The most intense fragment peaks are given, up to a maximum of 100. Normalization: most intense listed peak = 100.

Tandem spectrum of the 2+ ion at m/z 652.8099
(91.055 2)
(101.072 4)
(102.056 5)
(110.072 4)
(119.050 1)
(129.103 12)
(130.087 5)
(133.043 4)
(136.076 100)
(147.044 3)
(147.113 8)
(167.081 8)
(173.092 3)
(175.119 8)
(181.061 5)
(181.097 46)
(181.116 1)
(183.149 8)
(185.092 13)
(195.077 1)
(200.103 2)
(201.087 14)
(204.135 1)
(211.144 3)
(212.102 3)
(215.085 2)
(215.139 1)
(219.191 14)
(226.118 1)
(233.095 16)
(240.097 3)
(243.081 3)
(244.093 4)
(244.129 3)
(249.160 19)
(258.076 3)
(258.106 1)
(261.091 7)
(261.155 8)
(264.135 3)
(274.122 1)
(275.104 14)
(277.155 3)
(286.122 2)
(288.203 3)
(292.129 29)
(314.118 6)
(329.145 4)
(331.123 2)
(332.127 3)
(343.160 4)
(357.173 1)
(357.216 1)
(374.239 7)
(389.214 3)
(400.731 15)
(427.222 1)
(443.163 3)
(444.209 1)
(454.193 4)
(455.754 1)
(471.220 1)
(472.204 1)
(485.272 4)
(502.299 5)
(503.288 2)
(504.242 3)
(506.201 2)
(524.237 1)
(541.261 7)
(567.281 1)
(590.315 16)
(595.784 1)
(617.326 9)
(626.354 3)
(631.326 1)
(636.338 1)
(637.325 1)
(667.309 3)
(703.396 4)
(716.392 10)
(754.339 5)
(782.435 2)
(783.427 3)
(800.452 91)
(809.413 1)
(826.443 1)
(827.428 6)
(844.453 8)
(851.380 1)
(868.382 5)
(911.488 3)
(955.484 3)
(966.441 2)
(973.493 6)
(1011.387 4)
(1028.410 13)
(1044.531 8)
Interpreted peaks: 147.113 = y1, 261.155 = y2, 374.239 = y3, 502.299 = y4, 617.326 = y5, 716.392 = y6, 844.453 = y7, 973.493 = y8, 1044.531 = y9, 261.091 = b2, 332.127 = b3, 129.103 = y1-H2O, 130.087 = y1-NH3, 244.129 = y2-NH3, 357.216 = y3-NH3, 485.272 = y4-NH3, 826.443 = y7-H2O, 827.428 = y7-NH3, 955.484 = y8-H2O, 243.081 = b2-H2O, 314.118 = b3-H2O, 443.163 = b4-H2O, 102.056 = a1, 233.095 = a2, 101.072 = imm(Q)
Leading candidate: EMAEQVDQLNK (0.99)
PTMs: none
Mass error: -2.0 ppm
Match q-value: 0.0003
Termini: one end was not made by the enzyme

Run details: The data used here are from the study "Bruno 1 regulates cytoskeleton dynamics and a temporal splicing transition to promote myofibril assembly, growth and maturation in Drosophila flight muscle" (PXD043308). organism=Drosophila melanogaster. Conditions of this sample: material: flight muscle. Cleavage enzyme: trypsin. Instrument: Q Exactive HF (fragmentation by HCD).